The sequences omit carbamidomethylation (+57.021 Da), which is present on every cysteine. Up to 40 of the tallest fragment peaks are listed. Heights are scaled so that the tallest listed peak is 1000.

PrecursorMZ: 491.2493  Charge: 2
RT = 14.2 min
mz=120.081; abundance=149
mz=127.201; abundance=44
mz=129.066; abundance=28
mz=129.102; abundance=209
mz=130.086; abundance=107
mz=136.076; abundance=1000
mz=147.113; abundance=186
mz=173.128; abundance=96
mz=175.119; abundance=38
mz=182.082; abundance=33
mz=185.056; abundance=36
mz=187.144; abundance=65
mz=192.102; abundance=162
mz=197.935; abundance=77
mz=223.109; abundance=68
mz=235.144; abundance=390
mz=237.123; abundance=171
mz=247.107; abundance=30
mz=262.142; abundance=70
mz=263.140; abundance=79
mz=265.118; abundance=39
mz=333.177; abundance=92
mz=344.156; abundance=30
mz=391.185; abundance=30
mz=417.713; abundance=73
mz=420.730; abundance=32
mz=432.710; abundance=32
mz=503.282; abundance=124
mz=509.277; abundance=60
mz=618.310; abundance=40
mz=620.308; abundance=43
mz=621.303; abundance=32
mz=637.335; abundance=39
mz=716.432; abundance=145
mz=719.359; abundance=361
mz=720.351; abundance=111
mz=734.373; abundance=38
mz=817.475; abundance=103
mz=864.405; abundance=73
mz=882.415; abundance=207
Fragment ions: 129.10 is y1-H2O | 130.09 is y1-NH3 | 136.08 is imm Y | 147.11 is y1 | 235.14 is a2 | 237.12 is internal YT-CO | 247.11 is internal YT-H2O | 262.14 is y2 | 263.14 is b2 | 265.12 is internal YT | 333.18 is y3 | 432.71 is y8-H2O^2 | 503.28 is y5 | 618.31 is y6 | 719.36 is y7 | 720.35 is b7 | 864.41 is y8-H2O | 882.42 is y8
Top hit: VYTDGIADK
Estimated confidence: 99%
Mods: none
Theoretical neutral mass: 980.4815 Da
Share of listed intensity explained: 70%
Termini: one end was not made by the enzyme
Residues whose order the peaks leave open: G5-I6

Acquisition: Digestion was done with trypsin. Fragmentation technique: HCD.